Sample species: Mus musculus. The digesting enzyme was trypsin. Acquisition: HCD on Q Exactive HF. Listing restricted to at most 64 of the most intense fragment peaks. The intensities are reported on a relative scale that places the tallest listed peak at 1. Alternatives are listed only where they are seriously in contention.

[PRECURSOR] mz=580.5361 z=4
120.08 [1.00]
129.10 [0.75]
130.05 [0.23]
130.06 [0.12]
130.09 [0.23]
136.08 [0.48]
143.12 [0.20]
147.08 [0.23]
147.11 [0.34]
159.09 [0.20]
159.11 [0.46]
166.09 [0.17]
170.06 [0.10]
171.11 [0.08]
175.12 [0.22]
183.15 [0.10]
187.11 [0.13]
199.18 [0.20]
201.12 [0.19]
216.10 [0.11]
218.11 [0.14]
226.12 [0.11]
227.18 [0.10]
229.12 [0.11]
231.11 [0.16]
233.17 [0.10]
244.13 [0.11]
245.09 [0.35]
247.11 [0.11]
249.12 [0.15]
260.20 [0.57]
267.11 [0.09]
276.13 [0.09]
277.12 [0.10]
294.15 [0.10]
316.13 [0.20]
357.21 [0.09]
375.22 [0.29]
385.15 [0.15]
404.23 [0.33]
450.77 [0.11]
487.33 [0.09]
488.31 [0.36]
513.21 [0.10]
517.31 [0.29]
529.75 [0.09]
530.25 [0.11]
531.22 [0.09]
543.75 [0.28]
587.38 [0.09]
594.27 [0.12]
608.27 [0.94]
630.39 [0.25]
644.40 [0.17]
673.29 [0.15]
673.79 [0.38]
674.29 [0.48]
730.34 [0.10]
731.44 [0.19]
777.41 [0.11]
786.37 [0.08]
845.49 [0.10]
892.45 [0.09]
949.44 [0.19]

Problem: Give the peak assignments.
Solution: b10++ = 608.27, y1-H2O = 129.10, y2 = 260.20, immonium Y = 136.08, b11++ iso1 = 674.29, b11++ = 673.79, y4 = 488.31, y1 = 147.11, y3 = 375.22, b9++ = 543.75, y1-NH3 = 130.09, b8 = 949.44, y6 = 644.40, b6 = 673.29, int. SGV = 244.13, int. SGV-H2O = 226.12, b12++ = 730.34, y5 = 587.38, y7-H2O++ = 357.21, b7 = 786.37

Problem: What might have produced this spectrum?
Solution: TREGNDLYHEMIESGVIN[Deamidated]LK [very high]

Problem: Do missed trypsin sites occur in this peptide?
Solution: 1, on the C-terminal side of R2.

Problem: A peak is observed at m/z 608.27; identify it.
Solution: m/z 608.27 corresponds to b10++, i.e. the first 10 residues (TREGNDLYHE), charge 2+.

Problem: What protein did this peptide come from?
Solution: ATP synthase F(1) complex catalytic subunit beta, mitochondrial (Atp5f1b, P56480), residues 240 to 259.

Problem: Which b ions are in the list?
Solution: b6, b7, b8, b9, b10, b11 and b12.